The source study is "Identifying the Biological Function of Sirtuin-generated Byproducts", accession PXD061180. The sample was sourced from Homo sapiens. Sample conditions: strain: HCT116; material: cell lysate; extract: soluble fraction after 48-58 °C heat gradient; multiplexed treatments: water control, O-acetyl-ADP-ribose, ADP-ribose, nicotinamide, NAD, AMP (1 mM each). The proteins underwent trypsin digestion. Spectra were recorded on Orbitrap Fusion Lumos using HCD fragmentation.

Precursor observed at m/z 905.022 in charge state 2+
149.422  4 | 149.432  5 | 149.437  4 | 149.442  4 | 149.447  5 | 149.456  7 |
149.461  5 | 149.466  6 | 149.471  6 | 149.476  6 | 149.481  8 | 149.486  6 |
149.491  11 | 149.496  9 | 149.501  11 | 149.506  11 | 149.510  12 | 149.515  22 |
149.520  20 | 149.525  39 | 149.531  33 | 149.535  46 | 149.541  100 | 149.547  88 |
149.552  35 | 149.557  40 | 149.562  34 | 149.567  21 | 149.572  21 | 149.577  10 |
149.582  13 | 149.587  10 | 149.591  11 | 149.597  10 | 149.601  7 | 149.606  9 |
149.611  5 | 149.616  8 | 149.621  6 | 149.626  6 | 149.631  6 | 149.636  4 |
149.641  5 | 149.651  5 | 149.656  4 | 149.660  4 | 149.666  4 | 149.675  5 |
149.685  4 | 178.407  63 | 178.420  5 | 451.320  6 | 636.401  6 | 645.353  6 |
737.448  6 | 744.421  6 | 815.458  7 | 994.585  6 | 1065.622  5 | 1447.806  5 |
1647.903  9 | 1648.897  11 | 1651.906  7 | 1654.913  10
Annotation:
mz,ion
451.320,y1 +K[TMTpro]
636.401,y3 +GQ
737.448,y4 +T
994.585,y7 +GTV
1065.622,y8 +A
1447.806,y12
645.353,b4
744.421,b5 +V
815.458,b6 +A
Leading candidate: [TMTpro]-GPGEVAGTVTGQK[TMTpro] [strong, 90%]
Modifications: a TMTpro tag on the N-terminus and a TMTpro tag on K13; Molecular formula: C66[13C]14H135N17[15N]4O25; Calculated mass: 1808.0289 Da; Intensity explained: 6%; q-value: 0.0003; Order taken from the database: P2-E4, G7-V9, G11-Q12